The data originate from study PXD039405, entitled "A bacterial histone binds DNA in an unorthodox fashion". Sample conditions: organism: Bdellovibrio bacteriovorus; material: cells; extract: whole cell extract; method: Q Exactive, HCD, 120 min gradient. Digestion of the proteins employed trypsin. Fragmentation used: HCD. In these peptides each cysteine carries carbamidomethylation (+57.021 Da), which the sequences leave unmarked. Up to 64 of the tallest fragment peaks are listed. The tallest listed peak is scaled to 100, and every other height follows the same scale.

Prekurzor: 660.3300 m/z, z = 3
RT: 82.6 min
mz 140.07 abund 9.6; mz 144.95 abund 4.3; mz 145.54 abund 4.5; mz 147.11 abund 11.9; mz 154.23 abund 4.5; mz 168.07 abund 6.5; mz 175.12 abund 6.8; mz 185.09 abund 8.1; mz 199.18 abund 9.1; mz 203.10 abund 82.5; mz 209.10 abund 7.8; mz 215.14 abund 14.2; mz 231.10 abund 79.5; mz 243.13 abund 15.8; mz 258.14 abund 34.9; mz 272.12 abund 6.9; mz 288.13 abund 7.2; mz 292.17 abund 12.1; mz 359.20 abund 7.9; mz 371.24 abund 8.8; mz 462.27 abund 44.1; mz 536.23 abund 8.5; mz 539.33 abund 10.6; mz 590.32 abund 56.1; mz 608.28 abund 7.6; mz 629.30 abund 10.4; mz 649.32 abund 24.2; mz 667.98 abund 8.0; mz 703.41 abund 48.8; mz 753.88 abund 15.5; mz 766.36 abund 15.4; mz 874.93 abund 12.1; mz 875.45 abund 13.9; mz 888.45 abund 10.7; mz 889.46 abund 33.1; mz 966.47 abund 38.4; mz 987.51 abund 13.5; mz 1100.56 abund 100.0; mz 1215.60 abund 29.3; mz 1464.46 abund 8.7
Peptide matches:
1. TEIEYKDPNGEIQSLSR (secure)
Modifications: none
Theoretical neutral mass: 1977.9643 Da
Share of listed intensity explained: 66%
Protein match: Alpha-2-macroglobulin (B9G79_16840, A0A1Z3NCB9)
Location: 806-822
Neutral mass: 1977.968 Da
Stretches of unproven order: T1-E2, I3-E4, Y5-K6, P8-N9, G10-E11, S14-S16
Fragment assignments:
175.12	y1
203.10	a2
215.14	EI-CO internal
231.10	b2
243.13	EI internal
292.17	YK internal
462.27	y4
536.23	EYKD internal
590.32	y5
703.41	y6
753.88	y13++
874.93	y15++
889.46	y8
1100.56	y10
1215.60	y11